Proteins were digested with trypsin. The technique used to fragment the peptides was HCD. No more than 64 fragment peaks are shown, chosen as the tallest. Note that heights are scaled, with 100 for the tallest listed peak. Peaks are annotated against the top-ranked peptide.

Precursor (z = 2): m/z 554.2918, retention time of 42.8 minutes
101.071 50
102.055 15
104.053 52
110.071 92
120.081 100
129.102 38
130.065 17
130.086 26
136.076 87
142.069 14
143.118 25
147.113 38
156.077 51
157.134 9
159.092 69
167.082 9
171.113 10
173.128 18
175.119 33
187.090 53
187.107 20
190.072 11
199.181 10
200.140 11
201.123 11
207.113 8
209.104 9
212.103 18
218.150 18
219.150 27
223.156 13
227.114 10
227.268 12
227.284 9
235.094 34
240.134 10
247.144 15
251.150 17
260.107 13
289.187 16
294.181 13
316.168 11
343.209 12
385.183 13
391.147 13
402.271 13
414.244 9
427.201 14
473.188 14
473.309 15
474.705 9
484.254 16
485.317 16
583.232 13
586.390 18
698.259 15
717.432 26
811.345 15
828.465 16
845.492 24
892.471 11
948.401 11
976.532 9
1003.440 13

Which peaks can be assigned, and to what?
147.113 y1; 218.150 y2; 289.187 y3; 402.271 y4; 473.309 y5; 586.390 y6; 717.432 y7; 845.492 y8; 976.532 y9; 391.147 b3; 129.102 y1-18; 130.086 y1-17; 200.140 y2-18; 201.123 y2-17; 828.465 y8-17; 235.094 a2; 316.168 int. MLA; 101.071 immonium Q; 104.053 immonium M

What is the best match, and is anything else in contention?
MMQMLALAAK - 99%

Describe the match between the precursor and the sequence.
Theory gives m/z 554.2898; the error is then +3.6 ppm.